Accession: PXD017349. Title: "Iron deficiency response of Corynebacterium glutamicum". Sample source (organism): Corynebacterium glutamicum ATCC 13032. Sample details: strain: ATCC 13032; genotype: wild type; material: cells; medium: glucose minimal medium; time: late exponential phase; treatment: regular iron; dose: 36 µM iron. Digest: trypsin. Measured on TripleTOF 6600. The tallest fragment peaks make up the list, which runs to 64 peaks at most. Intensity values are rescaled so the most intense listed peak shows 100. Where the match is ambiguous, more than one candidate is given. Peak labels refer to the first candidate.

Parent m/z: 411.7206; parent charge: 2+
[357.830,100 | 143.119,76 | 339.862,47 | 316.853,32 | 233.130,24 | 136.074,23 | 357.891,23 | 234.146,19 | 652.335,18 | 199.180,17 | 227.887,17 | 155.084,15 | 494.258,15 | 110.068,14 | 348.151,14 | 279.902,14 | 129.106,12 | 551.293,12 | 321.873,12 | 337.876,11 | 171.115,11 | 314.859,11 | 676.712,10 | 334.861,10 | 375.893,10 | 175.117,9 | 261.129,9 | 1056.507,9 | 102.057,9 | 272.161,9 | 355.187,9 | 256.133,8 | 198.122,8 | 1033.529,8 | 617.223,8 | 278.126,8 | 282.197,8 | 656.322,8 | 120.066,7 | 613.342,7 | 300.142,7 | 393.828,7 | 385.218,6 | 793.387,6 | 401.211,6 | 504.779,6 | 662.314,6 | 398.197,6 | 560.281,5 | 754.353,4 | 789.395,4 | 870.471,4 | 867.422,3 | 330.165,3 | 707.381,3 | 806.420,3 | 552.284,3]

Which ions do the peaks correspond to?
234.146 y2
494.258 y4
551.293 y5
652.335 y6
171.115 b2
272.161 b3
143.119 a2
256.133 int TGP
136.074 Y immonium

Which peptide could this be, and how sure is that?
1) AVTGPYSK 0.99

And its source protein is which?
3'(2'),5-bisphosphonucleoside 3'(2')-phosphohydrolase (Cgl0845, Q8NS37), residues 130 to 137.

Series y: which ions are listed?
y2, y4, y5 and y6.

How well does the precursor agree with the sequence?
The theoretical m/z is 411.7214, which gives an error of -2.0 ppm.